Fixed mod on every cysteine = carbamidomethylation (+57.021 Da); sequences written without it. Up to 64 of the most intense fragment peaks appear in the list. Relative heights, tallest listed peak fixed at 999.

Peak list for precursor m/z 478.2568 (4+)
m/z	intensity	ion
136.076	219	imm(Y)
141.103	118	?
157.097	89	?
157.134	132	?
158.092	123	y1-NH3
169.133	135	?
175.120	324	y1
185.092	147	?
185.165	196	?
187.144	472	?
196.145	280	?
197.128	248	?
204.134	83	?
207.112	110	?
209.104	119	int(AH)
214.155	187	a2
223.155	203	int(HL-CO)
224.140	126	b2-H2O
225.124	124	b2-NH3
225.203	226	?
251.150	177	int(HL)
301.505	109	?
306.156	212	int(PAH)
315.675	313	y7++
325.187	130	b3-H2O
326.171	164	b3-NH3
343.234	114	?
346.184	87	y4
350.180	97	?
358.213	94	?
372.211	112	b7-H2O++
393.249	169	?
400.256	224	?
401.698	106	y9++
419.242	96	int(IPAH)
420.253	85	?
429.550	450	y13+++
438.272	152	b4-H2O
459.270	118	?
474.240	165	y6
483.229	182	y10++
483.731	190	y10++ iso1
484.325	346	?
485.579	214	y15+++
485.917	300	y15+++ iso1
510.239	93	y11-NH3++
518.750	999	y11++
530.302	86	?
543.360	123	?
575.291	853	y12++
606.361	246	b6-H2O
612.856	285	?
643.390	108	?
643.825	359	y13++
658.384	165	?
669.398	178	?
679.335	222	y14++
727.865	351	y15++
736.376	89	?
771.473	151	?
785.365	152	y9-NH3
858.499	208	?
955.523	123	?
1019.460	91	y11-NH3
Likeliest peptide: QLTIPAHLAYGDRGAGGGR [0.99]
Mods: none | Elemental formula: C82H132N28O25 | Matched intensity: 61% | Bonds covered: 11 of 18 | Observed mass: 1908.998 Da | Residues the ladder does not order: Q1-I4, G11-D12, G14-A15
Probable second peptide in the scan: PSIDVVVAR (2+), giving b2 185.092, y5 543.360, y6 658.384, y7 771.473, y8 858.499

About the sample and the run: The biological source of the sample is Streptomyces peucetius subsp. caesius. Digestion: trypsin. Instrument: Q Exactive HF; fragmentation: HCD.